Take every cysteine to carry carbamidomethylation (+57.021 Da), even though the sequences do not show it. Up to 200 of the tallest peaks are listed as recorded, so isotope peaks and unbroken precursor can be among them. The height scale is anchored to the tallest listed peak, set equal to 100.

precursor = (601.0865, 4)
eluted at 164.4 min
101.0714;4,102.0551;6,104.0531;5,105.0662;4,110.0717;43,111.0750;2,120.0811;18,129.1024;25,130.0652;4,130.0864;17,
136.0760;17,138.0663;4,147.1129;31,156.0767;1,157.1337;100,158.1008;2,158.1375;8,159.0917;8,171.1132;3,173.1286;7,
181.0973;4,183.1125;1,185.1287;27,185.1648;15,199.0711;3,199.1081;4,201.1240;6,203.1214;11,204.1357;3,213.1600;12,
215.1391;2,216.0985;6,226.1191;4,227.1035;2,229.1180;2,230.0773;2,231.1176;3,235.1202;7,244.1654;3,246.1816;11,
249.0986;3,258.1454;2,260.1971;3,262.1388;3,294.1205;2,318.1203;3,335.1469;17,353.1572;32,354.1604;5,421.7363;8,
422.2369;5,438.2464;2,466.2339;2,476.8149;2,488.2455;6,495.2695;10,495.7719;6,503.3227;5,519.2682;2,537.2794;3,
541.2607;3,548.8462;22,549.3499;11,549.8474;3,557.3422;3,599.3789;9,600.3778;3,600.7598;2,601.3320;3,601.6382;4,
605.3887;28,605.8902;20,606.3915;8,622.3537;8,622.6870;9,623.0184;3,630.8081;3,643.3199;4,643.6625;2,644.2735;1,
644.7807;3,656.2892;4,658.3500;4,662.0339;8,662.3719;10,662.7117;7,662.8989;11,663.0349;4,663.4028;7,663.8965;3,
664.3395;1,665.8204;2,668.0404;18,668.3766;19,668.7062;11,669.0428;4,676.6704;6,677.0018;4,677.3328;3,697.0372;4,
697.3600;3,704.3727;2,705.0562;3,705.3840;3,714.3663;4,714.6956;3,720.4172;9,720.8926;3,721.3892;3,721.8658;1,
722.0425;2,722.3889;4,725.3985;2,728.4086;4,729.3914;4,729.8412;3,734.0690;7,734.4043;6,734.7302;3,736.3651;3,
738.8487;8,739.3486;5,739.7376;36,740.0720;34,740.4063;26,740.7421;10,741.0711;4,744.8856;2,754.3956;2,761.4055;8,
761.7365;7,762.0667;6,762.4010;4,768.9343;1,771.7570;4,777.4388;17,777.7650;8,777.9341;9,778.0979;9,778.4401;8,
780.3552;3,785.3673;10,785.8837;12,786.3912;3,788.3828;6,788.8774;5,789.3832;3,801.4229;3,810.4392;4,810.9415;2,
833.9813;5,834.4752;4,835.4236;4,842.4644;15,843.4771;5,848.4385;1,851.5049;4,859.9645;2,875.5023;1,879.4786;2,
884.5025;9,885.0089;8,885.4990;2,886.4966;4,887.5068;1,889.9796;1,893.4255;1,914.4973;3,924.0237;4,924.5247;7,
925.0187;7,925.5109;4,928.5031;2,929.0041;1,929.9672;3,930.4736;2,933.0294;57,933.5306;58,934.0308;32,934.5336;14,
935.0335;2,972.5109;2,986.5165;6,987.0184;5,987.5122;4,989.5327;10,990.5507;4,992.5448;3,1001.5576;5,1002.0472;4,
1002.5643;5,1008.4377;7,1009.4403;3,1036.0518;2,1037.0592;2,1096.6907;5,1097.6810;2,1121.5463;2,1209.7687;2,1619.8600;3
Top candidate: ALSQHPTLNDDLPNRIISGLVK
ID confidence: 99%
PTMs: none
Formula: C105H177N31O33
Calculated monoisotopic mass: 2400.3125 Da
Precursor error: +1.8 ppm
Backbone bonds with an ion: 13 of 21
Order not fixed by the main ion series: A1-L2, S3-Q4, P13-I17, S18-L20
Fragment ions: 157.13 a2, 933.53 y17^2+i, 933.03 y17^2, 110.07 Imm-H, 739.74 y20^3, 740.07 y20^3+i, 353.16 internal-SQH, 934.03 y17^2+2i, 147.11 y1, 605.39 y11^2, 185.13 b2, 740.41 y20^3+2i, 129.10 y1-18, 548.85 y10^2, 605.89 y11^2+i, 668.38 y18^3+i, 668.04 y18^3, 335.15 internal-SQH-18, 777.44 y14^2, 130.09 y1-17, 185.16 internal-LV-28, 934.53 y17^2+3i, 213.16 internal-LV, 549.35 y10^2+i, 246.18 y2, 668.71 y18^3+2i, 662.90 y12^2, 740.74 y20^3+3i, 777.93 y14^2+i, 599.38 y6-17, 622.69 y17^3+i, 720.42 y13^2, 884.50 y16^2, 622.35 y17^3, 778.44 y14^2+2i, 606.39 y11^2+2i, 158.14 a2+i, 885.01 y16^2+i, 235.12 internal-HP, 663.40 y12^2+i, 173.13 internal-LS-28, 925.02 y17-17^2+i, 924.52 y17-17^2, 201.12 internal-LS, 216.10 internal-SQ, 1001.56 y18^2, 354.16 internal-SQH+i, 1096.69 y10, 833.98 y15^2, 503.32 y5, 924.02 y17-18^2, 669.04 y18^3+3i, 656.29 internal-PTLNDD, 199.11 internal-PT, 181.10 internal-PT-18, 101.07 Imm-Q, 171.11 internal-GL, 549.85 y10^2+2i, 537.28 b5, 623.02 y17^3+2i, 541.26 internal-PTLND, 244.17 a3, 600.38 y6-17+i, 992.54 y18-18^2, 1209.77 y11, 215.14 internal-TL, 258.15 internal-ISG, 230.08 internal-ND, 229.12 internal-DL, 111.08 Imm-H+i, 519.27 b5-18, 875.50 y16-18^2, 183.11 internal-LS-18

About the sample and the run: Taxonomy: Homo sapiens. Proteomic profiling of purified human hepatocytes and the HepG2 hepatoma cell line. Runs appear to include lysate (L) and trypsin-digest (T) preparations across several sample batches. The sample: method: Q Exactive, LC-MS/MS. Cleaved with trypsin. Note that fragmentation was by HCD.